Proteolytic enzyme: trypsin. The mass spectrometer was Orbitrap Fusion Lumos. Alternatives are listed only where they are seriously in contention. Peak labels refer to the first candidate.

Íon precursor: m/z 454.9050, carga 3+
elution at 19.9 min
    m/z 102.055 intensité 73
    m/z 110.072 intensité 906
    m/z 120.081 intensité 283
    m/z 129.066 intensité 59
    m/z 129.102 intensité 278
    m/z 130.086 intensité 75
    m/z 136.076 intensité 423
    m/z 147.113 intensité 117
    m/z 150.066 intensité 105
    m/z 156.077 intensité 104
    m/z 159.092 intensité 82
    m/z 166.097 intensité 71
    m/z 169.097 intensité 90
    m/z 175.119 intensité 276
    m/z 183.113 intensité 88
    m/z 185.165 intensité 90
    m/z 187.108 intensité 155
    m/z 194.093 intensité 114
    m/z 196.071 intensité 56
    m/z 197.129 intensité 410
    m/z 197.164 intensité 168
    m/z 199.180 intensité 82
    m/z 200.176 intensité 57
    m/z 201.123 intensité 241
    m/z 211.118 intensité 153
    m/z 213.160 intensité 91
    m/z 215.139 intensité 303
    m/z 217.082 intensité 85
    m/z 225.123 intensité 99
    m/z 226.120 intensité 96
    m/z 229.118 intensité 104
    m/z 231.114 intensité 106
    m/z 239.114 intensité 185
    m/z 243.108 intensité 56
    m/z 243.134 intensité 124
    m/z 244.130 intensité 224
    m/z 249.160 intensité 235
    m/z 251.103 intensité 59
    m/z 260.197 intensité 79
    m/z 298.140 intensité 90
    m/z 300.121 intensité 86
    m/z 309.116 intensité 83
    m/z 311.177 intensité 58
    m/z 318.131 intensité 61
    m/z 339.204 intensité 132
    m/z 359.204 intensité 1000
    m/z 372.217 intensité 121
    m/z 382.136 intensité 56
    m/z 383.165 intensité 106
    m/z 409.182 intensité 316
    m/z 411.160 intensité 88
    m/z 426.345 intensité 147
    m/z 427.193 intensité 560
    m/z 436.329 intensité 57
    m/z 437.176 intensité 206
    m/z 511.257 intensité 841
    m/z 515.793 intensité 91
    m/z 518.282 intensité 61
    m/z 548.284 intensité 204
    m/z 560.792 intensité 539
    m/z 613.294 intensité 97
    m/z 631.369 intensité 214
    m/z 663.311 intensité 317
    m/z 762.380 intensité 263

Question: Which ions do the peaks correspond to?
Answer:
102.06 → a1
136.08 → imm. Y
175.12 → y1
215.14 → a2
225.12 → b2-18
243.13 → b2
300.12 → internal-DPS
359.20 → y3
511.26 → y8^2+
548.28 → internal-DYLR
560.79 → y9^2+

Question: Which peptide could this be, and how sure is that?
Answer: ELVDYLRDPSR [very high]